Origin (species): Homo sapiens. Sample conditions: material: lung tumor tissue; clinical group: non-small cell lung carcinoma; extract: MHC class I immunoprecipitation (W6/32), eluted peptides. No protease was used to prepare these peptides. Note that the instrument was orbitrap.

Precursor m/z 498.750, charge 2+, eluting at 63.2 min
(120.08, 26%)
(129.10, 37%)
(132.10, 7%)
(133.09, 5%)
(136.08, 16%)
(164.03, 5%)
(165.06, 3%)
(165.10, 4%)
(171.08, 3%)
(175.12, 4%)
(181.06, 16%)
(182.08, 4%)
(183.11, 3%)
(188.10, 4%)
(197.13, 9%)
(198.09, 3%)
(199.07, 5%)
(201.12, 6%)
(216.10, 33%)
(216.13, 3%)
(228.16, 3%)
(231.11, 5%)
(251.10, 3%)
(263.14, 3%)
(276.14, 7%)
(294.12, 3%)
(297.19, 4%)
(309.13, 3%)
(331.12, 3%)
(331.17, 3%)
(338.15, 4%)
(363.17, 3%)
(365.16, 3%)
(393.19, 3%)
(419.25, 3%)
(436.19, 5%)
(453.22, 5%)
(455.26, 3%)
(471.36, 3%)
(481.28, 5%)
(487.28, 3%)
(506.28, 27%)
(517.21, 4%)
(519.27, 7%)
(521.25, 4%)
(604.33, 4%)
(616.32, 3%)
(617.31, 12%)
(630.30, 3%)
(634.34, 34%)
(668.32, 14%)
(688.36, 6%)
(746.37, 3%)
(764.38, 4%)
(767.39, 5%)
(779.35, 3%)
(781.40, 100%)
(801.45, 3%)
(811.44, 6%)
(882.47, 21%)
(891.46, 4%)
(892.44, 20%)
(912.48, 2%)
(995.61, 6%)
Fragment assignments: 132.10 = y1 +I, 263.14 = y2 +M, 419.25 = y3 +R, 506.28 = y4 +S, 634.34 = y5 +Q, 781.40 = y6 +F, 216.10 = b2 +SQ, 363.17 = b3 +F, 616.32 = y5-H2O, 617.31 = y5-NH3, 764.38 = y6-NH3, 891.46 = y7-H2O, 892.44 = y7-NH3, 198.09 = b2-H2O, 199.07 = b2-NH3, 188.10 = a2, 276.14 = internal QF, 519.27 = internal FQSR, 120.08 = immonium F
Top candidate: SQFQSRMI
Confidence in the match: 99%
Molecular formula: C42H69N13O13S
Calculated monoisotopic mass: 995.4859 Da
Cleavages seen: 6 of 7
Organism: Homo sapiens
Measured neutral mass: 995.485 Da
Residues the ladder does not order: S1-Q2